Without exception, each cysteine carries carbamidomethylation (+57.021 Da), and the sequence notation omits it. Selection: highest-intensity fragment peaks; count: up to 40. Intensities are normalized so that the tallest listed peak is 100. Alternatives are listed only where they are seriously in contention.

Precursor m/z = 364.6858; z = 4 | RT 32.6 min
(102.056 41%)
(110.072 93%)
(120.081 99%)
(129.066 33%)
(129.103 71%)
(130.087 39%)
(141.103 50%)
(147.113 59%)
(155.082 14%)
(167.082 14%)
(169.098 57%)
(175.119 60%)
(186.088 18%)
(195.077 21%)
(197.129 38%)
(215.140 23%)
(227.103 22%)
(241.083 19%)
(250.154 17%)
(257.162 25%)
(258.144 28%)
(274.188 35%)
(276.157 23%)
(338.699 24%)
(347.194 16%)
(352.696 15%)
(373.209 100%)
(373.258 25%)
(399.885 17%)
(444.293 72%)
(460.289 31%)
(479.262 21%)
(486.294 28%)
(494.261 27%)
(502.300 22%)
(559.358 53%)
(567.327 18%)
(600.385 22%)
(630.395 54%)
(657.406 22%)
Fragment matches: y1 at 147.113; y2 at 276.157; y3 at 347.194; y4 at 494.261; y10 3+ at 399.885; y1-H2O at 129.103; y1-NH3 at 130.087; y2-H2O at 258.144; b2-H2O at 241.083; a1 at 102.056; Imm-H at 110.072; Imm-F at 120.081
Best candidate: EEAERPLHFAEK
How sure: 0.90
Alternatives: -
Share of listed intensity explained: 36%
Bond coverage: 5 of 11
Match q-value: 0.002
Protein: Arf-GAP with Rho-GAP domain, ANK repeat and PH domain-containing protein 1 (ARAP1, Q96P48)
Location: 1229-1240
Measured neutral mass: 1454.714 Da

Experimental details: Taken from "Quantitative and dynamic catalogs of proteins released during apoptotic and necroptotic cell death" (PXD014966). Sample origin: Homo sapiens. Conditions of this sample: time: 7 h; method: label-free. Enzyme: trypsin. The experiment used HCD for fragmentation.